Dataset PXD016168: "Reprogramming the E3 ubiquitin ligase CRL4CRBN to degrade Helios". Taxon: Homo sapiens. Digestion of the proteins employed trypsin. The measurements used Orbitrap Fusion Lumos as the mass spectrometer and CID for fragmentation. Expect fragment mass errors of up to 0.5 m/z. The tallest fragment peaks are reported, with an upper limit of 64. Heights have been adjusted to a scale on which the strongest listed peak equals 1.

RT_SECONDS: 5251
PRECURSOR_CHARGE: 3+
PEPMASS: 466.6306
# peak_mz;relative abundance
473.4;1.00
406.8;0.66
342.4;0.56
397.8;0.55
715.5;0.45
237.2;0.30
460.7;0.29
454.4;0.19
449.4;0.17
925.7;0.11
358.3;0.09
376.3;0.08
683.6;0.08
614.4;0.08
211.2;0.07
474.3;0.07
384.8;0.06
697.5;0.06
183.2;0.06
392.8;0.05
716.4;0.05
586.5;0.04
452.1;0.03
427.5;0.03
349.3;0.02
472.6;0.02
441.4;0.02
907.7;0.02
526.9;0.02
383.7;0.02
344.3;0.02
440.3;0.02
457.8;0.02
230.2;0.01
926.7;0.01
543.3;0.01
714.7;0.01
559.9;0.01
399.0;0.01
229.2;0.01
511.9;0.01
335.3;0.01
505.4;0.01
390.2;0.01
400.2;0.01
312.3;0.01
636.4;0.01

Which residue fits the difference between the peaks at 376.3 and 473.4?
Spacing 97.1 -> proline (P), residue mass 97.1.

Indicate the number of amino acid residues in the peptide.
Length: 9 residues.

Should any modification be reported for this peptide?
Yes, the peptide has a TMT 6/10/11-plex tag on the N-terminus and a TMT 6/10/11-plex tag on K9.

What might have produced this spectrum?
[TMT6plex]-EALATPLPK[TMT6plex], 99%

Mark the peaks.
y2^2 237.2
y4^2 342.4
b5-18^2 349.3
b5^2 or y1-18 358.3
y1 376.3
y5^2 392.8
b6-18^2 397.8
b6^2 406.8
b7-18^2 454.4
prec-18^3 460.7
y2 473.4
y2 M+1 474.3
y3 586.5
b4 614.4
y4 683.6
b5-18 697.5
b5 715.5
b5 M+1 716.4
b7 925.7
b7 M+1 926.7

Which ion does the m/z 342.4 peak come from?
What appears at m/z 342.4 is y4^2, namely the last 4 residues (PLPK), charge 2+.